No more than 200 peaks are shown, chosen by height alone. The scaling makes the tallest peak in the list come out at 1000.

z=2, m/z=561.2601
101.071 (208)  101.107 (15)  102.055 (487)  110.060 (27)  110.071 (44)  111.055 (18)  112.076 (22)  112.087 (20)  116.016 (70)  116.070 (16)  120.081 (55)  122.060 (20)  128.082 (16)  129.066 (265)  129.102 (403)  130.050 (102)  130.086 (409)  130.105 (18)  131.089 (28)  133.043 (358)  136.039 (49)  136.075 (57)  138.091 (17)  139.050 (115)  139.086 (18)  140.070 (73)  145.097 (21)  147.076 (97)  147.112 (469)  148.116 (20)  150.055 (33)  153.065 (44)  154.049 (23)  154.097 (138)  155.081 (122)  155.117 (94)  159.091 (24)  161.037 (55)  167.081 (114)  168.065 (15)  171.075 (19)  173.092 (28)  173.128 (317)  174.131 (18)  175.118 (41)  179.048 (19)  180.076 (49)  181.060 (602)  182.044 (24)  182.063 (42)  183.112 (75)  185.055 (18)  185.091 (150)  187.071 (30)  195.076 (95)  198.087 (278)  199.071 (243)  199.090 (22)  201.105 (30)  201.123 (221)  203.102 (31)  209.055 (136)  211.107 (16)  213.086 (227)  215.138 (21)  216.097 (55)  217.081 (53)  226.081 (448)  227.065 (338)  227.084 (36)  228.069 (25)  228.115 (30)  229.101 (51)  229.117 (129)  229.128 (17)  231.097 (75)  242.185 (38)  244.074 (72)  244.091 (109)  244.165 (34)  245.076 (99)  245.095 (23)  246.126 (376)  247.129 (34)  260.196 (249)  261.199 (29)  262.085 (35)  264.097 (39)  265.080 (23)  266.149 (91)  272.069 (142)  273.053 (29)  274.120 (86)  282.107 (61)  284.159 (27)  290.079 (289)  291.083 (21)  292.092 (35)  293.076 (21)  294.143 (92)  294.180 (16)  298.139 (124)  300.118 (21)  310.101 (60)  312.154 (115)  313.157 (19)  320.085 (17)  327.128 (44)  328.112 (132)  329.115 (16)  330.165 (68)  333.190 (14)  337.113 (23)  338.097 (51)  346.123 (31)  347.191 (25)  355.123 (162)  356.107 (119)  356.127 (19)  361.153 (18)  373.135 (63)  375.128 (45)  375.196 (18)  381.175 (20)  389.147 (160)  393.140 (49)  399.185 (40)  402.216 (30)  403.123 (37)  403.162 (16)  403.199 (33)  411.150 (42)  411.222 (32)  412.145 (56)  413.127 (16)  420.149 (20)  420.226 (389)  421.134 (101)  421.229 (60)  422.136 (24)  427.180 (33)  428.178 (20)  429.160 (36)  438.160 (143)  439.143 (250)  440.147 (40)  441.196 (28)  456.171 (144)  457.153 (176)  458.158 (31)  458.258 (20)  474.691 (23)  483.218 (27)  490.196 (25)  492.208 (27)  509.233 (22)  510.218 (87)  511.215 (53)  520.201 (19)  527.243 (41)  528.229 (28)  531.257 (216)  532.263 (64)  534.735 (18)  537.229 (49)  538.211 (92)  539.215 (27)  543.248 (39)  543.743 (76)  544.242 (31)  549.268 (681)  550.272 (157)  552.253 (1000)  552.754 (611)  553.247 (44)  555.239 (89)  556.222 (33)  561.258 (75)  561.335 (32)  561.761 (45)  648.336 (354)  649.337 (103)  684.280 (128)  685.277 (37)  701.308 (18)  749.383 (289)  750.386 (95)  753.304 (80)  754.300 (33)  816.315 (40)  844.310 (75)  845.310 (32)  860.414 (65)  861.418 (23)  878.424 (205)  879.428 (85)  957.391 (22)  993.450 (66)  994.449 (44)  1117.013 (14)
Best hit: QDETVEC[Carbamidomethyl]IK
Estimated confidence: 0.99
Modified residues: carbamidomethylation on C7
Elemental formula: C45H76N12O19S
Calculated mass: 1120.5070 Da
Precursor error: -1.2 ppm
Cleavages seen: 8 of 8
Stretches of unproven order: none
Assignments: 101.07 (a(1)), 101.11 (imm K), 102.06 (imm E), 129.10 (y(1)-H2O), 130.09 (y(1)-NH3), 130.11 (y(1)-H2O isotope), 131.09 (y(1)-NH3 isotope), 133.04 (imm C(cam)), 147.11 (y(1)), 148.12 (y(1) isotope), 173.13 (int TV-CO), 174.13 (int TV-CO isotope), 183.11 (int TV-H2O), 201.12 (int TV), 203.10 (int ET-CO), 211.11 (int VE-H2O), 213.09 (int ET-H2O), 216.10 (a(2)), 217.08 (int DE-CO), 226.08 (b(2)-H2O), 227.07 (b(2)-NH3), 227.08 (b(2)-H2O isotope), 228.07 (b(2)-NH3 isotope), 229.12 (int VE), 231.10 (int ET), 242.19 (y(2)-H2O), 244.09 (b(2)), 245.08 (int DE), 245.10 (b(2) isotope), 246.13 (int C[Carbamidomethyl]I-CO), 247.13 (int C[Carbamidomethyl]I-CO isotope), 260.20 (y(2)), 261.20 (y(2) isotope), 262.09 (int EC[Carbamidomethyl]-CO), 272.07 (int EC[Carbamidomethyl]-H2O), 274.12 (int C[Carbamidomethyl]I), 290.08 (int EC[Carbamidomethyl]), 291.08 (int EC[Carbamidomethyl] isotope), 312.15 (int ETV-H2O), 313.16 (int ETV-H2O isotope), 328.11 (int DET-H2O), 329.12 (int DET-H2O isotope), 330.17 (int ETV), 346.12 (int DET), 355.12 (b(3)-H2O), 356.11 (b(3)-NH3), 356.13 (b(3)-H2O isotope), 373.14 (b(3)), 375.20 (y(6)^2), 389.15 (int VEC[Carbamidomethyl]), 402.22 (y(3)-H2O), 403.16 (int EC[Carbamidomethyl]I), 403.20 (y(3)-NH3), 420.23 (y(3)), 421.23 (y(3) isotope), 456.17 (b(4)-H2O), 457.15 (b(4)-NH3), 458.16 (b(4)-NH3 isotope), 490.20 (int TVEC[Carbamidomethyl]), 531.26 (y(4)-H2O), 532.26 (y(4)-H2O isotope), 549.27 (y(4)), 550.27 (y(4) isotope), 552.25 (p-H2O^2), 552.75 (p-H2O^2 isotope), 555.24 (b(5)-H2O), 556.22 (b(5)-NH3), 561.26 (p^2), 561.76 (p^2 isotope), 648.34 (y(5)), 649.34 (y(5) isotope), 684.28 (b(6)-H2O), 685.28 (b(6)-H2O isotope), 749.38 (y(6)), 750.39 (y(6) isotope), 844.31 (b(7)-H2O), 845.31 (b(7)-H2O isotope), 860.41 (y(7)-H2O), 861.42 (y(7)-H2O isotope), 878.42 (y(7)), 879.43 (y(7) isotope), 957.39 (b(8)-H2O), 993.45 (y(8)), 994.45 (y(8) isotope)

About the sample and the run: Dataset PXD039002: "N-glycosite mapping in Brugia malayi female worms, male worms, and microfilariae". Taxonomy: Brugia malayi. Conditions of this sample: material: microfilariae; time: microfilariae; treatment: PNGase F deglycosylation in 18O water; extract: total tryptic peptides (no enrichment). Digest: trypsin. MS instrument: Q Exactive | fragmentation: HCD.